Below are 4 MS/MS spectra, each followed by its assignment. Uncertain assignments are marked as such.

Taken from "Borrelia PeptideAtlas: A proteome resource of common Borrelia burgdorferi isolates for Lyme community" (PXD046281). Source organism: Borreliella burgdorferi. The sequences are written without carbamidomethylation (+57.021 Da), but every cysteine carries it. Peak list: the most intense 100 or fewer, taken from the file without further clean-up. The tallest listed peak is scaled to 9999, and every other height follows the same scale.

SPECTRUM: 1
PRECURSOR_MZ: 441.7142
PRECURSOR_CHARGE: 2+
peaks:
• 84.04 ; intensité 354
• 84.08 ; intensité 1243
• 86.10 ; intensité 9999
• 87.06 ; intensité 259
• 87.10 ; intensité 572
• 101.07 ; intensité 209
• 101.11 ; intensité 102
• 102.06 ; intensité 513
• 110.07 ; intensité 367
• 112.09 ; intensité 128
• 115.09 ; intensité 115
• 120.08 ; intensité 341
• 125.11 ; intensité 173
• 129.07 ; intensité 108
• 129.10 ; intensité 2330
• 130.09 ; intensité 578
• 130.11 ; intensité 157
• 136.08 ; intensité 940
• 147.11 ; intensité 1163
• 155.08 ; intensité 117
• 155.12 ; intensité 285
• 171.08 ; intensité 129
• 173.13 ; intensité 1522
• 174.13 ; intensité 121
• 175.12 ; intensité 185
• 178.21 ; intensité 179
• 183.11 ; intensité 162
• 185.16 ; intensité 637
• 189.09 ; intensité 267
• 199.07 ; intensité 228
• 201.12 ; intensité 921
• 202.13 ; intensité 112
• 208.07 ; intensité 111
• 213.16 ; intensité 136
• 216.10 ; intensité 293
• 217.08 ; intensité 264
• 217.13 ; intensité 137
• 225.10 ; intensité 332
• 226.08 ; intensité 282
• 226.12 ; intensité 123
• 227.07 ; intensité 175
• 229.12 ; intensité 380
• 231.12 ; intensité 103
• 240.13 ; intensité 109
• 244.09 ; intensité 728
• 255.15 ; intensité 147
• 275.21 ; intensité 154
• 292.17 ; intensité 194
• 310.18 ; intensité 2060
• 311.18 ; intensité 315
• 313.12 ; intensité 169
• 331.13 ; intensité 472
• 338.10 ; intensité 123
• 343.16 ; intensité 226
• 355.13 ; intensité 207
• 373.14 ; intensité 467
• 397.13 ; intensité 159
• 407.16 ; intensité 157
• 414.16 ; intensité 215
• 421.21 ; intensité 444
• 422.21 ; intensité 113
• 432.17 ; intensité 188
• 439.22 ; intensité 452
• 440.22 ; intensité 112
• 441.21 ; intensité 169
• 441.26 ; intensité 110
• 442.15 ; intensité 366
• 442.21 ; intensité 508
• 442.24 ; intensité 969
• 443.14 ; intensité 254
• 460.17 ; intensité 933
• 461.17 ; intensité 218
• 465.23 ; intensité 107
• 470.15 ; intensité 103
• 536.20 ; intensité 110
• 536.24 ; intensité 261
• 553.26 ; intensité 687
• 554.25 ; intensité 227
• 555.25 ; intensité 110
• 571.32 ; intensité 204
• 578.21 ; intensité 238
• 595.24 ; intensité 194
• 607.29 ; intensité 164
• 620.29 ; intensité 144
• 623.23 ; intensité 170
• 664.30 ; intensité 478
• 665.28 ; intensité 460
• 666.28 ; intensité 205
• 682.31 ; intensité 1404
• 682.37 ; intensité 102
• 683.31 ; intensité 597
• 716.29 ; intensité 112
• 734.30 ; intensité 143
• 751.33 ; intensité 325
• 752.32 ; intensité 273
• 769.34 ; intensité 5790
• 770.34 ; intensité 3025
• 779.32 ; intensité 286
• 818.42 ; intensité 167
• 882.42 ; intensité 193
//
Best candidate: LSQ[+0.9840]NEYK (prob. 65%); else LSQN[+0.9840]EYK (prob. 30%)
The site of the modification is ambiguous.
Fragment ions, taking the likeliest candidate: 84.04 Imm-E-H2O, 84.08 Imm-K-NH3, 86.10 Imm-L/I, 87.06 Imm-N, 87.10 Imm-L/I M+1, 101.11 Imm-K, 102.06 Imm-E, 129.10 y1-H2O, 130.09 y1-NH3, 130.11 y1-H2O M+1, 136.08 Imm-Y, 147.11 y1, 173.13 a2, 174.13 a2 M+1, 183.11 b2-H2O, 189.09 SQ[+0.9840]-CO internal, 199.07 SQ[+0.9840]-H2O internal, 201.12 b2, 202.13 b2 M+1, 216.10 Q[+0.9840]N-CO internal, 217.08 SQ[+0.9840] internal, 244.09 Q[+0.9840]N internal, 292.17 y2-H2O, 310.18 y2, 311.18 y2 M+1, 313.12 SQ[+0.9840]N-H2O internal, 331.13 SQ[+0.9840]N internal, 355.13 Q[+0.9840]NE-H2O internal, 373.14 Q[+0.9840]NE internal, 407.16 NEY internal, 421.21 y3-H2O, 422.21 y3-H2O M+1, 439.22 y3, 440.22 y3 M+1, 460.17 SQ[+0.9840]NE internal, 461.17 SQ[+0.9840]NE internal M+1, 536.20 Q[+0.9840]NEY internal, 536.24 y4-NH3, 553.26 y4, 664.30 y5-H2O, 665.28 y5-NH3, 666.28 y5-NH3 M+1, 682.31 y5, 683.31 y5 M+1, 751.33 y6-H2O, 752.32 y6-H2O M+1, 769.34 y6, 770.34 y6 M+1, 882.42 precursor

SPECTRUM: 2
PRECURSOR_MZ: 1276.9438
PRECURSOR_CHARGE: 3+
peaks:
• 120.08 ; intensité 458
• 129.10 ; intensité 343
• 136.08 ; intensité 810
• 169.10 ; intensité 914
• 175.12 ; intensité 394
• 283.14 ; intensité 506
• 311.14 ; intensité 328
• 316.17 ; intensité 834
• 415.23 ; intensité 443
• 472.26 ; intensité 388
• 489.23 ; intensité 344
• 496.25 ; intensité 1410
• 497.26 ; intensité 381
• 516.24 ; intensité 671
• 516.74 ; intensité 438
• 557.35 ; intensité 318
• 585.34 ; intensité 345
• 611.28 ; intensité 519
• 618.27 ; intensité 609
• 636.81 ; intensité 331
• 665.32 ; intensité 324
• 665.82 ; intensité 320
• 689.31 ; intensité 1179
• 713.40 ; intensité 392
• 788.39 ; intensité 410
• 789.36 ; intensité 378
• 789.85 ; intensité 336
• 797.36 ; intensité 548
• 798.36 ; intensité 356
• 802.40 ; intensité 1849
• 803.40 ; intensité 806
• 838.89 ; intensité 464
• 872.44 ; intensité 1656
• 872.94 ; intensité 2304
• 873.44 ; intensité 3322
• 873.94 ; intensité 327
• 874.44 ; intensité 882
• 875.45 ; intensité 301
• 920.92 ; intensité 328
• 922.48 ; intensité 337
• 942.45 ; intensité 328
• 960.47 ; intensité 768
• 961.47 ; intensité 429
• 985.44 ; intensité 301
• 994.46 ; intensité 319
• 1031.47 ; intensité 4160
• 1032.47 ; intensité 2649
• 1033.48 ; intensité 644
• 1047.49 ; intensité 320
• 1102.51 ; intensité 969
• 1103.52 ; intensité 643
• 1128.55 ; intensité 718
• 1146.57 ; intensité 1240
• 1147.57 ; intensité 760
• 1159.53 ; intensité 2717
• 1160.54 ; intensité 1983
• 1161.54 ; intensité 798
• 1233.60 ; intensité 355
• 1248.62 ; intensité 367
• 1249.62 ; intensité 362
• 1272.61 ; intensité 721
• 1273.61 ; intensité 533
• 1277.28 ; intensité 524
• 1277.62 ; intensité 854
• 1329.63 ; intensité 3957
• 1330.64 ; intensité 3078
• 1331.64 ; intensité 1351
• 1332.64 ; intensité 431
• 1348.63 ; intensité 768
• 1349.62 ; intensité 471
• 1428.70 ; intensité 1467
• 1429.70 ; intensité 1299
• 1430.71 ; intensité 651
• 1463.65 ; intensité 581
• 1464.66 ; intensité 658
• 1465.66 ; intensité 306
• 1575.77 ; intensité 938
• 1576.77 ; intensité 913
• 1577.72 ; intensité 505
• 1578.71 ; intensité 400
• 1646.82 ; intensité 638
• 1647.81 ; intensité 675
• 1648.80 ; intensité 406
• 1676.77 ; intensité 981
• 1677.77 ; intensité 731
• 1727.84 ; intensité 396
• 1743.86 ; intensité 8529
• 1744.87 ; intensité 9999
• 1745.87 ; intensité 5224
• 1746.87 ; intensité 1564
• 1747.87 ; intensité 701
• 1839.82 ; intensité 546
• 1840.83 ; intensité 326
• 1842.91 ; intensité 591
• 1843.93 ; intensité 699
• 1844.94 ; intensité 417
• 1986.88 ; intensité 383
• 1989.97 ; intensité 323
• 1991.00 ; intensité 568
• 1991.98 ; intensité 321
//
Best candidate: KSSDAEALASSVSDN[+0.9840]GGVYFVPAFVGLGAPHWDSYAR (prob. 99%)
Fragment ions: 120.08 Imm-F, 136.08 Imm-Y, 169.10 PA internal, 175.12 y1, 283.14 YF-CO internal, 311.14 YF internal, 316.17 PAF internal, 415.23 FVPA internal, 472.26 PAFVG internal, 489.23 b5, 496.25 y4, 497.26 y4 M+1, 516.24 y8 2+, 516.74 y8 2+ M+1, 585.34 PAFVGL internal, 611.28 y5, 618.27 b6, 636.81 y11 2+, 665.32 y12 2+, 665.82 y12 2+ M+1, 689.31 b7, 788.39 y14 2+, 789.36 b17 2+, 789.85 b17 2+ M+1, 797.36 y6, 798.36 y6 M+1, 802.40 b8, 803.40 b8 M+1, 838.89 b18 2+, 872.44 y16 2+, 872.94 y16 2+ M+1, 873.44 b9, 874.44 b9 M+1, 875.45 b9 M+2, 942.45 b10-H2O, 960.47 b10, 961.47 b10 M+1, 985.44 b20-NH3 2+, 1031.47 y8, 1032.47 y8 M+1, 1033.48 y8 M+2, 1047.49 b11, 1102.51 y9, 1103.52 y9 M+1, 1128.55 b12-H2O, 1146.57 b12, 1147.57 b12 M+1, 1159.53 y10, 1160.54 y10 M+1, 1161.54 y10 M+2, 1233.60 b13, 1272.61 y11, 1273.61 y11 M+1, 1329.63 y12, 1330.64 y12 M+1, 1331.64 y12 M+2, 1332.64 y12 M+3, 1348.63 b14, 1349.62 b14 M+1, 1428.70 y13, 1429.70 y13 M+1, 1430.71 y13 M+2, 1463.65 b15, 1464.66 b15 M+1, 1465.66 b15 M+2, 1575.77 y14, 1576.77 y14 M+1, 1646.82 y15, 1647.81 y15 M+1, 1648.80 y15 M+2, 1676.77 b18, 1677.77 b18 M+1, 1743.86 y16, 1744.87 y16 M+1, 1745.87 y16 M+2, 1746.87 y16 M+3, 1839.82 b19, 1840.83 b19 M+1, 1842.91 y17, 1843.93 y17 M+1, 1844.94 y17 M+2, 1986.88 b20

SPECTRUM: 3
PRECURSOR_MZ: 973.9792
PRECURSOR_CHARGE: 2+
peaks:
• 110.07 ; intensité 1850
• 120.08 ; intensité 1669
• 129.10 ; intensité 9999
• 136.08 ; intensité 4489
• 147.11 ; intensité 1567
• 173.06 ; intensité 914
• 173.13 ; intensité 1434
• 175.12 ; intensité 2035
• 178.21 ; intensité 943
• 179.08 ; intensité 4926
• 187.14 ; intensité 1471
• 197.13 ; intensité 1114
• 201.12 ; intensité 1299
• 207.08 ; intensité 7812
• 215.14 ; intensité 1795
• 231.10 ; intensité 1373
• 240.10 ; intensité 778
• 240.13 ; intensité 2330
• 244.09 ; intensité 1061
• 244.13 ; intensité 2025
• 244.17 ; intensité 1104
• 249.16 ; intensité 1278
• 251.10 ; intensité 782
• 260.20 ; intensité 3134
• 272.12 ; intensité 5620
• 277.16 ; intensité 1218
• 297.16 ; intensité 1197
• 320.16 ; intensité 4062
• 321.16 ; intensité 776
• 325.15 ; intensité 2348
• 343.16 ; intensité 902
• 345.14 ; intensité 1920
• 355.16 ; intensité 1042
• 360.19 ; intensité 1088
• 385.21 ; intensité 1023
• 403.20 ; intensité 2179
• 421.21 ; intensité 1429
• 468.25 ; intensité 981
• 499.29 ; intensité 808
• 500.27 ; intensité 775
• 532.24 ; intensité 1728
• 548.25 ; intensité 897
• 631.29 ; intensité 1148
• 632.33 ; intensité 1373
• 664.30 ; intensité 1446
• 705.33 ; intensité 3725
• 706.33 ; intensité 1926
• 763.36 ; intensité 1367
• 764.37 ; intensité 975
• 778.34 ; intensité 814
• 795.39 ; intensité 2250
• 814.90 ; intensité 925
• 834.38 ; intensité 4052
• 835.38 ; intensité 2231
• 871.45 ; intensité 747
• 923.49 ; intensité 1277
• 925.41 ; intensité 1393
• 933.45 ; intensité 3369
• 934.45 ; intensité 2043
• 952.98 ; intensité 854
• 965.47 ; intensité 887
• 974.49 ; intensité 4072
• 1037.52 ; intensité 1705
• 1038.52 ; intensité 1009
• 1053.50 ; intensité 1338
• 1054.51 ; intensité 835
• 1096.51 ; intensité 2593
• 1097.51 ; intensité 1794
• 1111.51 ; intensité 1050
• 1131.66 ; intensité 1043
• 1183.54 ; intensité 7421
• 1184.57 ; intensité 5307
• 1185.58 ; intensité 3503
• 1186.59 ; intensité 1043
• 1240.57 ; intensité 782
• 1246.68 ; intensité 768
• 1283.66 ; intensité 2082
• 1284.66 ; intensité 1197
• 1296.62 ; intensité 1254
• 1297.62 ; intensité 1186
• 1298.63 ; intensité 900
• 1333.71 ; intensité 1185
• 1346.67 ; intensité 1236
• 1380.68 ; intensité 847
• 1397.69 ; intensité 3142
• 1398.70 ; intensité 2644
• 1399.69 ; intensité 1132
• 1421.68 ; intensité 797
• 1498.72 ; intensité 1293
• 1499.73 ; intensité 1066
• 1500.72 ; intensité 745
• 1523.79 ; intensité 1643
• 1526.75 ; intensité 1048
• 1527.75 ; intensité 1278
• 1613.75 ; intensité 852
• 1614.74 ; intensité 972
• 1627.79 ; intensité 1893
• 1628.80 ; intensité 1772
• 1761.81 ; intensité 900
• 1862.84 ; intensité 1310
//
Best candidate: [+42.0106]-YLTEN[+0.9840]VFNKYDQEKL (prob. 60%); else [+42.0106]-YLTENVFNKYDQEKL as its M+1 isotope (prob. 30%)
Either deamidation, or the instrument picked a heavier isotope.
Fragment ions, taking the likeliest candidate: 120.08 Imm-F, 136.08 Imm-Y, 260.20 y2, 499.29 y4-H2O, 500.27 y4-NH3, 632.33 y5, 664.30 b5, 763.36 b6, 764.37 b6 M+1, 778.34 y6-NH3, 795.39 y6, 814.90 y13 2+, 871.45 y14 2+, 923.49 y7, 965.47 precursor-NH3 2+, 1037.52 y8, 1038.52 y8 M+1, 1184.57 y9, 1185.58 y9 M+1, 1186.59 y9 M+2, 1283.66 y10, 1284.66 y10 M+1, 1380.68 y11-H2O, 1527.75 y12

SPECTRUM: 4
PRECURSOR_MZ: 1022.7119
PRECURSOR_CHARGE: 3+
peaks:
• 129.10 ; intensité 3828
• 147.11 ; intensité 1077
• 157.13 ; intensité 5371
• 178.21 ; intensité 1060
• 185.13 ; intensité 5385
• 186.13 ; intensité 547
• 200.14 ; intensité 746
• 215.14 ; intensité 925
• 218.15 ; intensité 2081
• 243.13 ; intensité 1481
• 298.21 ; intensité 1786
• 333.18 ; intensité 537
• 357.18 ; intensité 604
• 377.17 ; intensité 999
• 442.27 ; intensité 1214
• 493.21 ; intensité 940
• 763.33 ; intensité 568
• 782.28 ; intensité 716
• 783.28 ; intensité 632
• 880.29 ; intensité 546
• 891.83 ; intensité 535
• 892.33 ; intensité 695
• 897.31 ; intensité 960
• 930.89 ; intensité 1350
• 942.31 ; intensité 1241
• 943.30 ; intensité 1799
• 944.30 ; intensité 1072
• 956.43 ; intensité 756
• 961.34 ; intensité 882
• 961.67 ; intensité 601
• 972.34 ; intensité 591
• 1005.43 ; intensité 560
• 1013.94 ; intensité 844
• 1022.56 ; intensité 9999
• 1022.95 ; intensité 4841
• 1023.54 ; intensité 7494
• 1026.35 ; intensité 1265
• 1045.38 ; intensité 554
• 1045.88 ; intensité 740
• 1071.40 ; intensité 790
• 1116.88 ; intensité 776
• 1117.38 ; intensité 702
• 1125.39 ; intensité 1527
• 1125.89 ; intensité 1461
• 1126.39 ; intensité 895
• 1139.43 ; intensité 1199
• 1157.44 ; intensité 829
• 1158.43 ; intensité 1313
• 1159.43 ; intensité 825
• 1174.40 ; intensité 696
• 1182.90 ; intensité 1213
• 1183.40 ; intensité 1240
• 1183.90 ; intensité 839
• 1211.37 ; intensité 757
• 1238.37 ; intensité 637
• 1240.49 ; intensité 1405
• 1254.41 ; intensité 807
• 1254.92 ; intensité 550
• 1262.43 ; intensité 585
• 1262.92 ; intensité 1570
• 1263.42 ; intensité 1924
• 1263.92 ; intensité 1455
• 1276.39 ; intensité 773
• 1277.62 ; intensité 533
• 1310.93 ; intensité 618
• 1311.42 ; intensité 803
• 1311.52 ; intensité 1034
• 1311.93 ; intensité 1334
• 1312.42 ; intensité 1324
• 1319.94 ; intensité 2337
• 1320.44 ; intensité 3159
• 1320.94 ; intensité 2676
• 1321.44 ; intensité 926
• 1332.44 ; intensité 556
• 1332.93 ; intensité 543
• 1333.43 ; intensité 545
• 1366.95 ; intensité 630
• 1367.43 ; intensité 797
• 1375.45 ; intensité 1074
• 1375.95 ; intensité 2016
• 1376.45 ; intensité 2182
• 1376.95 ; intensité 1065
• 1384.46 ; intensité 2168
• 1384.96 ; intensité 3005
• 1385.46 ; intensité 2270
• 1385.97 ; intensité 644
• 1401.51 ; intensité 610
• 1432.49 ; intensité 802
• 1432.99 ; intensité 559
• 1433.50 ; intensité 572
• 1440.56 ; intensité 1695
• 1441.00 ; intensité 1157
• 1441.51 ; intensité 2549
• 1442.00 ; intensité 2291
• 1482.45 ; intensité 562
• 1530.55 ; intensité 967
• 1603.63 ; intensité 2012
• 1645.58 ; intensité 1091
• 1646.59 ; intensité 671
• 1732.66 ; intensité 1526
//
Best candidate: ALLENCDCFCHDEN[+0.9840]ESKCCECDAK as its M+1 isotope (prob. 99%)
Fragment ions: 129.10 y1-H2O, 147.11 y1, 157.13 a2, 185.13 b2, 186.13 b2 M+1, 200.14 y2-H2O, 215.14 LE-CO internal, 218.15 y2, 243.13 LE internal, 298.21 b3, 333.18 y3, 357.18 LEN internal, 493.21 y4, 782.28 y6, 783.28 y6 M+1, 891.83 y14 2+, 892.33 y14 2+ M+1, 942.31 y7, 943.30 y7 M+1, 944.30 y7 M+2, 1045.38 y16 2+, 1045.88 y16 2+ M+1, 1116.88 y17-NH3 2+, 1117.38 y17-NH3 2+ M+1, 1125.39 y17 2+, 1125.89 y17 2+ M+1, 1126.39 y17 2+ M+2, 1139.43 y9-H2O, 1157.44 y9, 1158.43 y9 M+1, 1159.43 y9 M+2, 1174.40 y18-NH3 2+, 1182.90 y18 2+, 1183.40 y18 2+ M+1, 1183.90 y18 2+ M+2, 1254.41 y19-NH3 2+, 1254.92 y19-NH3 2+ M+1, 1262.92 y19 2+, 1263.42 y19 2+ M+1, 1263.92 y19 2+ M+2, 1310.93 y20-H2O 2+, 1311.42 y20-H2O 2+ M+1, 1311.93 y20-H2O 2+ M+2, 1312.42 y20-H2O 2+ M+3, 1319.94 y20 2+, 1320.44 y20 2+ M+1, 1320.94 y20 2+ M+2, 1321.44 y20 2+ M+3, 1375.45 y21-H2O 2+, 1375.95 y21-NH3 2+, 1376.45 y21-NH3 2+ M+1, 1376.95 y21-NH3 2+ M+2, 1384.46 y21 2+, 1384.96 y21 2+ M+1, 1385.46 y21 2+ M+2, 1385.97 y21 2+ M+3, 1401.51 y11, 1432.49 y22-NH3 2+, 1432.99 y22-NH3 2+ M+1, 1433.50 y22-NH3 2+ M+2, 1441.00 y22 2+, 1441.51 y22 2+ M+1, 1442.00 y22 2+ M+2, 1530.55 y12, 1645.58 y13, 1646.59 y13 M+1